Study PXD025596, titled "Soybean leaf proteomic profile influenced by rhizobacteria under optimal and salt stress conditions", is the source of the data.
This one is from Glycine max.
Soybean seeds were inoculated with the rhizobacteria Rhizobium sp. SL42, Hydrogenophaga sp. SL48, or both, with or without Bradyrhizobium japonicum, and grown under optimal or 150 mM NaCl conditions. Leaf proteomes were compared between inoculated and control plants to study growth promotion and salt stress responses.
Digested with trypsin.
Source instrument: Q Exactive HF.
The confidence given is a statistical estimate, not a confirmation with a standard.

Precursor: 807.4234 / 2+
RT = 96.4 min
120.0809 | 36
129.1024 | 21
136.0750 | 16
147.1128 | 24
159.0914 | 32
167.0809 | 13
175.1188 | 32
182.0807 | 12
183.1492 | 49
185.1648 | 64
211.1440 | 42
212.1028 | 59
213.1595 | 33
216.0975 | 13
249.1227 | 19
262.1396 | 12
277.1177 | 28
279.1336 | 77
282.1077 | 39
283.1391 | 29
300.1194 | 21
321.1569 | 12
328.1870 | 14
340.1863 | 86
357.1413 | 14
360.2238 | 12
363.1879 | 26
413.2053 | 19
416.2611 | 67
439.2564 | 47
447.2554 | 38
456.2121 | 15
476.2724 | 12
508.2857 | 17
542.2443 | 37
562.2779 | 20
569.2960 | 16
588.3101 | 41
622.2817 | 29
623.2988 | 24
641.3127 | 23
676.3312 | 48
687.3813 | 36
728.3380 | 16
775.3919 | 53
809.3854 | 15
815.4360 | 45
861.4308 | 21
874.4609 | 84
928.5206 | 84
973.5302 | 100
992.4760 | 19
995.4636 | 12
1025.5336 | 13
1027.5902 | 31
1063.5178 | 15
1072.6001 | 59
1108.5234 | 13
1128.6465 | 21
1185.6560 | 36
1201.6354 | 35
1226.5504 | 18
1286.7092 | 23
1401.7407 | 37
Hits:
  DSPLEVVVVNDSGGVK - 99%
Molecular formula: C69H116N18O26; Theoretical neutral mass: 1612.8308 Da; Mass error: +0.9 ppm; Explained intensity: 39%; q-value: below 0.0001; Order taken from the database: D1-P3, G13-V15
Ion assignments:
120.0809 | 36 <?>
129.1024 | 21 <y1-H2O>
136.0750 | 16 <?>
147.1128 | 24 <y1>
159.0914 | 32 <?>
167.0809 | 13 <?>
175.1188 | 32 <?>
182.0807 | 12 <?>
183.1492 | 49 <?>
185.1648 | 64 <?>
211.1440 | 42 <?>
212.1028 | 59 <?>
213.1595 | 33 <?>
216.0975 | 13 <?>
249.1227 | 19 <?>
262.1396 | 12 <?>
277.1177 | 28 <?>
279.1336 | 77 <?>
282.1077 | 39 <b3-H2O>
283.1391 | 29 <?>
300.1194 | 21 <b3>
321.1569 | 12 <?>
328.1870 | 14 <int. EVV>
340.1863 | 86 <int. PLE>
357.1413 | 14 <?>
360.2238 | 12 <y4>
363.1879 | 26 <?>
413.2053 | 19 <b4>
416.2611 | 67 <?>
439.2564 | 47 <int. PLEV>
447.2554 | 38 <y5>
456.2121 | 15 <?>
476.2724 | 12 <?>
508.2857 | 17 <?>
542.2443 | 37 <b5>
562.2779 | 20 <y6>
569.2960 | 16 <?>
588.3101 | 41 <?>
622.2817 | 29 <?>
623.2988 | 24 <b6-H2O>
641.3127 | 23 <b6>
676.3312 | 48 <y7>
687.3813 | 36 <?>
728.3380 | 16 <?>
775.3919 | 53 <y8>
809.3854 | 15 <?>
815.4360 | 45 <?>
861.4308 | 21 <?>
874.4609 | 84 <y9>
928.5206 | 84 <?>
973.5302 | 100 <y10>
992.4760 | 19 <?>
995.4636 | 12 <?>
1025.5336 | 13 <?>
1027.5902 | 31 <?>
1063.5178 | 15 <?>
1072.6001 | 59 <y11>
1108.5234 | 13 <?>
1128.6465 | 21 <?>
1185.6560 | 36 <?>
1201.6354 | 35 <y12>
1226.5504 | 18 <?>
1286.7092 | 23 <?>
1401.7407 | 37 <?>
Further peaks fit a co-eluting peptide: IVNTGTVLQVGDGIAR, charge 2, m/z 806.95; its peaks: 175.1188 [y1]; 213.1595 [b2]; 416.2611 [y4]; 588.3101 [y6]; 687.3813 [y7]; 815.4360 [y8]; 928.5206 [y9]; 1027.5902 [y10]; 1185.6560 [y12]; 1286.7092 [y13]